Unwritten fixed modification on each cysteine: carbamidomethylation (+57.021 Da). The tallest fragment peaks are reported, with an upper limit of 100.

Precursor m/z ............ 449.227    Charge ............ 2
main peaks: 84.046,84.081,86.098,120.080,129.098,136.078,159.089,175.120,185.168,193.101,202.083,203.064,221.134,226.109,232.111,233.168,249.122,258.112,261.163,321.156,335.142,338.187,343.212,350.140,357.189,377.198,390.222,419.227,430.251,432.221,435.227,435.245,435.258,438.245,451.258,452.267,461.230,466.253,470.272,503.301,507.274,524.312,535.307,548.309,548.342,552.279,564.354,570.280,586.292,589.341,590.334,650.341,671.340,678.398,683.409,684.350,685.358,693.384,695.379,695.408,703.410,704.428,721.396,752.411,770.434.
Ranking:
1. SDFIPYR [99%]
Elemental formula: C42H60N10O12
Calculated mass: 896.4392 Da
Intensity explained: 25%
Protein match: Kinesin-like protein KIF1C (KIF1C, O43896)
Residues: 295-301
Measured neutral mass: 896.439 Da
Residues whose order the peaks leave open: S1-D2
Ions assigned:
86.098	Imm-L/I
120.080	Imm-F
136.078	Imm-Y
175.120	y1
203.064	b2
321.156	y2-NH3
338.187	y2
350.140	b3
435.227	y3
548.309	y4
695.379	y5

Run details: Source organism: Homo sapiens. Cleaved with trypsin. The measurements were made on TripleTOF 5600.